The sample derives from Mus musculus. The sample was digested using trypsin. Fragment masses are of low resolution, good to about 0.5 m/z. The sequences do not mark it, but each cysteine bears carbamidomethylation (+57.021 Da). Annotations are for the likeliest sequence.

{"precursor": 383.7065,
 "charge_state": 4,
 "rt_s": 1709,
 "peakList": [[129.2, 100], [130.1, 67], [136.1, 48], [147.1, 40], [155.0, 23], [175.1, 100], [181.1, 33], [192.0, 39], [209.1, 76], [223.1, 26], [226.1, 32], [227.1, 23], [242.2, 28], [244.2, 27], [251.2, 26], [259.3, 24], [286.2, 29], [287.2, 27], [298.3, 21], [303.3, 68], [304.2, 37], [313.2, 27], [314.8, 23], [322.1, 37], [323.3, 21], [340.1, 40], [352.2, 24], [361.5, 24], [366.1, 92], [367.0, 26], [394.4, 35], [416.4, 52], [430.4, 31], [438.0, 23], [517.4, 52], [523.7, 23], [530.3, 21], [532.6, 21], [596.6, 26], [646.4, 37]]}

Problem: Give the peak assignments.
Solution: y1 = 175.1; y2 = 303.3; y3 = 416.4; y4 = 517.4; y5 = 646.4; b2 = 209.1; b3 = 322.1; y2-NH3 = 286.2; a2 = 181.1; y4²⁺ or y6-H2O³⁺ = 259.3

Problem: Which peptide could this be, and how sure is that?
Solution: AHLKECFETLKR
Posterior probability: 99%